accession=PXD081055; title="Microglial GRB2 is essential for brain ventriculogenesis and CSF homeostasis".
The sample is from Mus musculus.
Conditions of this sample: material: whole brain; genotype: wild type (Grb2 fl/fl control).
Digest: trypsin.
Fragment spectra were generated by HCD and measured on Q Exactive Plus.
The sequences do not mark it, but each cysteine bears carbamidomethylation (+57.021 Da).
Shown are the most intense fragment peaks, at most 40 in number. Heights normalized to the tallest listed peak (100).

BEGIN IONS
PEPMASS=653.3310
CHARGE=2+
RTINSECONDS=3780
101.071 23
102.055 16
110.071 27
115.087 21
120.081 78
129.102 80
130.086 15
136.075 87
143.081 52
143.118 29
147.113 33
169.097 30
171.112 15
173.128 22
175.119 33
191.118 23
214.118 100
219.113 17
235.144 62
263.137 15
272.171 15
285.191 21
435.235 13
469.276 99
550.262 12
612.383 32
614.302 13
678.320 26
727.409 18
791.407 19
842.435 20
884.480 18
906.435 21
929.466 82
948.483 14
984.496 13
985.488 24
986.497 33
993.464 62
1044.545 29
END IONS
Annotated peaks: y1 at 175.119, y3 at 435.235, y4 at 550.262, y5 at 678.320, y6 at 791.407, y7 at 906.435, y8 at 993.464, b2 at 143.081, b3 at 214.118, b10 at 984.496, y6-CH4SO at 727.409, y7-CH4SO at 842.435, y8-CH4SO at 929.466, a2 at 115.087, Q immonium at 101.071
Peptide: AAAVSDIQDLM[Oxidation]R
Confidence: probable
Molecular formula: C53H92N16O20S
Calculated monoisotopic mass: 1304.6395 Da
Error: +6.1 ppm
Bond coverage: 10 of 11
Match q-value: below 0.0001
Protein's organism: Mus musculus
Stretches of unproven order: none